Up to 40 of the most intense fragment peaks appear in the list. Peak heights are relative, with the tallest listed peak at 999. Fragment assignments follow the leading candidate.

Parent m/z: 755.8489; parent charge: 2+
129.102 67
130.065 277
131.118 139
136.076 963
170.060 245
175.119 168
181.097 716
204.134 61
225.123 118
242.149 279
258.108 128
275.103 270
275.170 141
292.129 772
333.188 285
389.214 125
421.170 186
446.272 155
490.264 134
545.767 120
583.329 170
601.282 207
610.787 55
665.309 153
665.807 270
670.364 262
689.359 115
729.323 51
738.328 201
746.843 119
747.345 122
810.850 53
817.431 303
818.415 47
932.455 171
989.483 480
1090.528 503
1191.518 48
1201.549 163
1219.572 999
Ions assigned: 175.12 y1 +R, 333.19 y3 +GT, 446.27 y4 +L, 583.33 y5 +H, 670.36 y6 +S, 817.43 y7 +F, 932.46 y8 +D, 989.48 y9 +G, 1090.53 y10 +T, 545.77 y10^2, 1219.57 y11 +E, 292.13 b2 +YQ, 421.17 b3 +E, 1201.55 y11-H2O, 601.28 y11-H2O^2, 665.31 y12-H2O^2, 665.81 y12-NH3^2, 275.10 b2-NH3, 746.84 precursor-H2O^2, 258.11 internal QE, 136.08 immonium Y, 747.35 precursor-H2O^2 isotope
Best match: YQETGDFSHLGTR
Estimated confidence: near certain, 99%
Other candidates: n/a
Mods: none | Share of listed intensity explained: 71% | Bond coverage: 10 of 12 | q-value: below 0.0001 | Neutral mass: 1509.683 Da | Order not shown by the fragments: Y1-Q2, G11-T12

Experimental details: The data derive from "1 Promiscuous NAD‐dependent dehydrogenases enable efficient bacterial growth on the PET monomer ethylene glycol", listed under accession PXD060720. The material is from Paracoccus denitrificans SD1. The sample: material: cells. The peptides result from digestion with trypsin. The fragmentation method was HCD, and the measurements were made on Orbitrap Exploris 480.